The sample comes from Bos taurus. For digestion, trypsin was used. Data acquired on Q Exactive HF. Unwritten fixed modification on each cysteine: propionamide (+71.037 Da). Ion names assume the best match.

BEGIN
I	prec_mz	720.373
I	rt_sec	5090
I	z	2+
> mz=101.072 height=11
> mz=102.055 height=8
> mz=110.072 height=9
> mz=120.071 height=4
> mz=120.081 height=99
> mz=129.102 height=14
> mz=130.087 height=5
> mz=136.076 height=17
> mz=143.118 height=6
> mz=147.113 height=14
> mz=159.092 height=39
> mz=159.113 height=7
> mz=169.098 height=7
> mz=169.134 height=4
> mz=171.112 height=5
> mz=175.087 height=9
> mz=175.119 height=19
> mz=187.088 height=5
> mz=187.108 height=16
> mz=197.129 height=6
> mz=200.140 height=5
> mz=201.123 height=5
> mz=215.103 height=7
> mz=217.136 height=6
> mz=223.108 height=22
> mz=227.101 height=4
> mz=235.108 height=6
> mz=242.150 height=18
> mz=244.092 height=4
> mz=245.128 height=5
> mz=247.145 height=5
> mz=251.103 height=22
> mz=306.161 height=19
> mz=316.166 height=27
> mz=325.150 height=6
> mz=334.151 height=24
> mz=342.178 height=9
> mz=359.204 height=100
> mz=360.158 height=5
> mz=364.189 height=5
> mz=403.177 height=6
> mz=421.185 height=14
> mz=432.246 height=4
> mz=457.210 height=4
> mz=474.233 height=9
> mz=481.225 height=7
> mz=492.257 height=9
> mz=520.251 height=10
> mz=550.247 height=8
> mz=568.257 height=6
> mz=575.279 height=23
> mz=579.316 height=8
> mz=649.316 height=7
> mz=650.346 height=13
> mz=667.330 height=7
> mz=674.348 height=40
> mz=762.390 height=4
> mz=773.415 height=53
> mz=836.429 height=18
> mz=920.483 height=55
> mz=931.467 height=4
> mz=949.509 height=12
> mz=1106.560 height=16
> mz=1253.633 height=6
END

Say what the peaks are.
120.08 -> Imm-F, 159.09 -> Imm-W, 159.11 -> a2+, 169.10 -> b2-H2O+, 175.12 -> y1+, 187.11 -> b2+, 201.12 -> VT internal, 235.11 -> SF internal, 245.13 -> y2-NH3+, 247.15 -> FV internal, 316.17 -> b3-H2O+, 342.18 -> y3-NH3+, 359.20 -> y3+, 403.18 -> SFW-H2O internal, 421.19 -> SFW internal, 457.21 -> y4-NH3+, 474.23 -> y4+, 481.23 -> FWF internal, 520.25 -> b4+, 568.26 -> SFWF internal, 575.28 -> y5+, 649.32 -> b5-H2O+, 667.33 -> b5+, 674.35 -> y6+, 773.42 -> y7+, 920.48 -> y8+, 1106.56 -> y9+, 1253.63 -> y10+

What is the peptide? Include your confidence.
{"VSFWFVVTDPSR": "90%"}

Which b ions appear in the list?
b2, b4 and b5.